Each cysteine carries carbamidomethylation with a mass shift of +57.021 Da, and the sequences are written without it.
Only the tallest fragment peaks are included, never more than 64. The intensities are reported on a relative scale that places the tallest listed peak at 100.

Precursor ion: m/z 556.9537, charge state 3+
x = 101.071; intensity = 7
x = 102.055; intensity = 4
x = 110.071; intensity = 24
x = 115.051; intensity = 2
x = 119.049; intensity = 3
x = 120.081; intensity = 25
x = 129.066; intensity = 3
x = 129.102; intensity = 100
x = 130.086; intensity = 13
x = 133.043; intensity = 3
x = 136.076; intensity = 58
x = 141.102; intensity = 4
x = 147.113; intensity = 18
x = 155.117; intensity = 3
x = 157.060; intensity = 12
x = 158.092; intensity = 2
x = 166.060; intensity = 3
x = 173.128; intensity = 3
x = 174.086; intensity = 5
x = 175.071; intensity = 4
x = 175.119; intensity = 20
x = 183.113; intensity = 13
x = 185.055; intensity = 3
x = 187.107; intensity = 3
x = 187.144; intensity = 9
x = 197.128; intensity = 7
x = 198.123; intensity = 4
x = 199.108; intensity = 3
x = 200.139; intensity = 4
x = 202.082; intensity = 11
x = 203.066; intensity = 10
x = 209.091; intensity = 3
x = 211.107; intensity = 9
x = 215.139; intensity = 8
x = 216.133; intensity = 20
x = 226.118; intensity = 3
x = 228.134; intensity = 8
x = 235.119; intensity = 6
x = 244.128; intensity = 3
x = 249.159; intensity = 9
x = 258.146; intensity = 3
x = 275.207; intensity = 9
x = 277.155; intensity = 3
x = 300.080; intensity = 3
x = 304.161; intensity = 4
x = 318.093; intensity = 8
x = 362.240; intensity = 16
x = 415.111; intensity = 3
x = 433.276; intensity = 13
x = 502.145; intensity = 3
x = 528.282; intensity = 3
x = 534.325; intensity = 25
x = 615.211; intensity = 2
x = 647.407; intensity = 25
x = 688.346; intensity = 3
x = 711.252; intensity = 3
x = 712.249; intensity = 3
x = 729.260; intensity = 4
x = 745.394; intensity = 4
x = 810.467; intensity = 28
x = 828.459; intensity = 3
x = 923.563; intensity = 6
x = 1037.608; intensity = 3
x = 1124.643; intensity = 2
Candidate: INSDDSNLYLTASKK [firm]
Modified residues: none
Measured neutral mass: 1667.839 Da
Interpreted peaks:
m/z 129.102: y1-18
m/z 130.086: y1-17
m/z 136.076: imm. Y
m/z 147.113: y1
m/z 200.139: a2
m/z 211.107: b2-17
m/z 228.134: b2
m/z 275.207: y2
m/z 300.080: int. SDD-18
m/z 318.093: int. SDD
m/z 362.240: y3
m/z 433.276: y4
m/z 534.325: y5
m/z 647.407: y6
m/z 810.467: y7
m/z 923.563: y8
m/z 1037.608: y9

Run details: Sample: Homo sapiens. Experimental condition: material: primary fibroblasts; treatment: interleukin 1-beta; extract: cytoplasmic fraction; method: Q Exactive, data-dependent, label-free. The digest was prepared with trypsin. Spectra were acquired by HCD fragmentation.